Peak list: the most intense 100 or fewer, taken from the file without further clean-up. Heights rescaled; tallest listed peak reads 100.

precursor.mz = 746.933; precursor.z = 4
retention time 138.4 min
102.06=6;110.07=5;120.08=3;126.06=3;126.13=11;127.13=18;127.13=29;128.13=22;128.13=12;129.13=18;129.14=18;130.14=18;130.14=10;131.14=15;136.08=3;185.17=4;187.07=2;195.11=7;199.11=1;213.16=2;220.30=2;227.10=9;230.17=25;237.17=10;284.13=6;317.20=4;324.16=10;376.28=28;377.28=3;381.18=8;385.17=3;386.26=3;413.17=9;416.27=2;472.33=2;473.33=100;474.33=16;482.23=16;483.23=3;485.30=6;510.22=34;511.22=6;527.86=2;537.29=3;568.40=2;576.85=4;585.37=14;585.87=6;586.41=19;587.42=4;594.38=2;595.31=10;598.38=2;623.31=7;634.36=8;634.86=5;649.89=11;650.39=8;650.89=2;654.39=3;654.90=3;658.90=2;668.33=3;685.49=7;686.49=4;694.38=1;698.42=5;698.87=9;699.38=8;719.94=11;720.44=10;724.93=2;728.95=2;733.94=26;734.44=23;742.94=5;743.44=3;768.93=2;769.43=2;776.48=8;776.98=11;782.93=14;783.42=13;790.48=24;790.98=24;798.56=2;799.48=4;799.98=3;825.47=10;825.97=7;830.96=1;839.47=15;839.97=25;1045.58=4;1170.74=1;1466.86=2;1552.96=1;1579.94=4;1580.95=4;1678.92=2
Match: [TMT6plex]-SVS[Phospho]LVK[TMT6plex]DEPALPPEGELVLPK[TMT6plex]
Match confidence: 99%
Molecular formula: C125[13C]12H230N26[15N]3O41P
Calculated monoisotopic mass: 2983.6855 Da
From protein: NHS-like protein 2 (Nhsl2, B1AXH1)
Location: 573-593
Residues the ladder does not order: S3-K6, P9-A10, P12-E16
Annotated peaks:
ion	m/z
y(2)+	473.33
int(PPEGE)	510.22
reporter	127.13
y(1)+	376.28
b(10)-H3PO4++	733.94
b(11)++ isotope	839.97
tag ion	230.17
b(11)-H3PO4++	790.48
b(11)-H3PO4++ isotope	790.98
b(10)-H3PO4++ isotope	734.44
reporter	128.13
y(3)+	586.41
reporter	129.14
reporter	130.14
reporter	129.13
reporter	127.13
y(2)+ isotope	474.33
reporter	131.14
b(11)++	839.47
b(7)-H3PO4++	585.37
b(10)++	782.93
b(10)++ isotope	783.42
reporter	128.13
reporter	126.13
b(8)-H3PO4++	649.89
y(2)++	237.17
int(PPE)	324.16
reporter	130.14
int(DEPA)	413.17
b(8)++	698.87
int(EP)	227.10
int(PPEG)	381.18
b(8)-H3PO4++ isotope	650.39
b(7)++	634.36
b(8)++ isotope	699.38
int(PP)	195.11
int(PPEGEL)	623.31
y(4)+	685.49
imm. E	102.06
b(7)-H3PO4++ isotope	585.87
b(3)-H3PO4+	485.30
int(PEG)	284.13
int(PPEGE) isotope	511.22
b(7)++ isotope	634.86
b(9)-H3PO4++	698.42
int(LV-CO)	185.17
y(3)+ isotope	587.42
b(1)+	317.20
y(4)+ isotope	686.49
b(11)-H3PO4+ isotope	1580.95
b(6)++	576.85
b(11)-H3PO4+	1579.94
y(10)++	654.39
y(1)+ isotope	377.28
y(10)++ isotope	654.90
y(5)+	798.56
b(4)-H3PO4+	598.38
b(2)+	416.27
int(LV)	213.16
y(3)-H2O+	568.40
int(EG)	187.07
b(6)-H3PO4++	527.86
b(10)-H3PO4+	1466.86
b(8)-H3PO4++ 2nd isotope	650.89
int(EP-CO)	199.11

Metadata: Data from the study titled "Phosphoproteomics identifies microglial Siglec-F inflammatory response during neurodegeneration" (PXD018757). The biological material was derived from Mus musculus. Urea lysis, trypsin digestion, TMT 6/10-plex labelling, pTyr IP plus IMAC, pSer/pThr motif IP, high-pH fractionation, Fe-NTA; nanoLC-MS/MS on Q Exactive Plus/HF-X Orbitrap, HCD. Recorded for this sample: method: TMT labelled, phosphopeptide enrichment, LC-MS/MS. Proteins were cut into peptides with trypsin. MS2 fragmentation method: HCD.